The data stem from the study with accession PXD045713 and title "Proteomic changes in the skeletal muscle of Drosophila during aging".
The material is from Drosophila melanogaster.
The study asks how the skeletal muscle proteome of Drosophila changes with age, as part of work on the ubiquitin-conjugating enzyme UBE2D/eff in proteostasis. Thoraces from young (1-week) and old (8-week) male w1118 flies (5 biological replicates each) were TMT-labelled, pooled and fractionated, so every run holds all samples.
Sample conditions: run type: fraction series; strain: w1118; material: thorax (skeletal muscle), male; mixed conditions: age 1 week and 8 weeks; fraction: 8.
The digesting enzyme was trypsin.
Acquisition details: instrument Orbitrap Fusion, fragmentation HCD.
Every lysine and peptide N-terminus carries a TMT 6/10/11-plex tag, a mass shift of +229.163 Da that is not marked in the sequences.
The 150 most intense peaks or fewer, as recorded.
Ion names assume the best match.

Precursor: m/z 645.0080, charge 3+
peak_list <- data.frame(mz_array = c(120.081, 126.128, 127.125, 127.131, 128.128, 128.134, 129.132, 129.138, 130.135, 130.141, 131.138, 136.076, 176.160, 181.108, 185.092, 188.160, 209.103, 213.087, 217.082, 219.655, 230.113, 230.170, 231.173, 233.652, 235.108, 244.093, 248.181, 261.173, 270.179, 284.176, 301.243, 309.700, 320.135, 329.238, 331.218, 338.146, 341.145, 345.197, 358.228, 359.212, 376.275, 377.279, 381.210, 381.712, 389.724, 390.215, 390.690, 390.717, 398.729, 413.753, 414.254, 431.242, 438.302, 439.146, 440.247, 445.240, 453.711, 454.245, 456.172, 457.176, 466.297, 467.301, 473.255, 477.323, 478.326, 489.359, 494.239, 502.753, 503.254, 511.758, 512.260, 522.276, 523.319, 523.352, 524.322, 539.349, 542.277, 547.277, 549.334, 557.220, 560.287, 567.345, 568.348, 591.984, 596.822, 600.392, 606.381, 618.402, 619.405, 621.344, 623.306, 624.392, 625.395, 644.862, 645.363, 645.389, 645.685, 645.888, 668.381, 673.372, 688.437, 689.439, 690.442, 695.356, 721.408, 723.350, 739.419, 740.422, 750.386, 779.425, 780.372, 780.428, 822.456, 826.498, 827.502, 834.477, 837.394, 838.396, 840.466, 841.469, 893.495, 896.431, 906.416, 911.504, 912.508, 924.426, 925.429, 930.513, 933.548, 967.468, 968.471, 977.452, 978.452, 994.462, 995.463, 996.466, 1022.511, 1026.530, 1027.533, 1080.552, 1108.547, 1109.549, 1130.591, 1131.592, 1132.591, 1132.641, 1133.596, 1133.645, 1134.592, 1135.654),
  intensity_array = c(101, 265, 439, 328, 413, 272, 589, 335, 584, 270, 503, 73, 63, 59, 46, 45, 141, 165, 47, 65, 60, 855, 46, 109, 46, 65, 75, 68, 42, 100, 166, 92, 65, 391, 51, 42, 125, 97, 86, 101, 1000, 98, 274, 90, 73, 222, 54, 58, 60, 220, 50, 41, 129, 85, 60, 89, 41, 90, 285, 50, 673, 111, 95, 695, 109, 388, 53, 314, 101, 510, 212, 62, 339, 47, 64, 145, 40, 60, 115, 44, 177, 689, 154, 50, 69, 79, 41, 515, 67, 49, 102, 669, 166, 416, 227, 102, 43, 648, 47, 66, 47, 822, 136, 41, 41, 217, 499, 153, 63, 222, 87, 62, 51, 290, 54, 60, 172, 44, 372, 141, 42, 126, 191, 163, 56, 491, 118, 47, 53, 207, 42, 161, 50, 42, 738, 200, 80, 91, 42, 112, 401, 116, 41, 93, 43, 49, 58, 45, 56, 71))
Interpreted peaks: 376.275 y_1 +K | 477.323 y_2 +T | 624.392 y_3 +F | 739.419 y_4 +D | 840.466 y_5 +T | 911.504 y_6 +A | 1026.530 y_7 +D | 329.238 b_1 +V | 466.297 b_2 +H | 233.652 b_2²⁺ | 567.345 b_3 +T | 284.176 b_3²⁺ | 779.425 b_5 +PD | 390.215 b_5²⁺ | 454.245 b_6²⁺ +Q | 1022.511 b_7 +D | 511.758 b_7²⁺ | 547.277 b_8²⁺ +A | 606.381 y_3-H2O | 721.408 y_4-H2O | 822.456 y_5-H2O | 893.495 y_6-H2O | 549.334 b_3-H2O | 381.210 b_5-H2O²⁺ | 445.240 b_6-H2O²⁺ | 502.753 b_7-H2O²⁺ | 301.243 a_1 | 438.302 a_2 | 539.349 a_3 | 185.092 int. PD-CO | 213.087 int. PD | 217.082 int. TD | 244.093 int. DQ | 341.145 int. PDQ | 456.172 int. PDQD | 120.081 F immonium | 230.170 cleaved tag | 126.128 reporter | 127.125 reporter | 127.131 reporter | 128.128 reporter | 128.134 reporter | 129.132 reporter | 129.138 reporter | 130.135 reporter | 130.141 reporter | 131.138 reporter | 231.173 cleaved tag 13C | 377.279 y_1 13C | 381.712 b_5-H2O²⁺ 13C | 390.717 b_5²⁺ 13C | 457.176 int. PDQD 13C | 467.301 b_2 13C | 478.326 y_2 13C | 503.254 b_7-H2O²⁺ 13C | 512.260 b_7²⁺ 13C | 568.348 b_3 13C | 625.395 y_3 13C | 740.422 y_4 13C | 780.428 b_5 13C | 841.469 y_5 13C | 912.508 y_6 13C | 1027.533 y_7 13C
Top candidate: VHTPDQDATDFTK, almost certain
Mods: only the fixed ones; Theoretical neutral mass: 1931.9995 Da; Precursor error: +1.4 ppm; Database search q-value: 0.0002; From protein: Thiamine pyrophosphokinase 1 (Dmel\CG14721, Q8T4A5); Protein's organism: Drosophila melanogaster; Neutral mass: 1932.002 Da; Order not shown by the fragments: P4-D5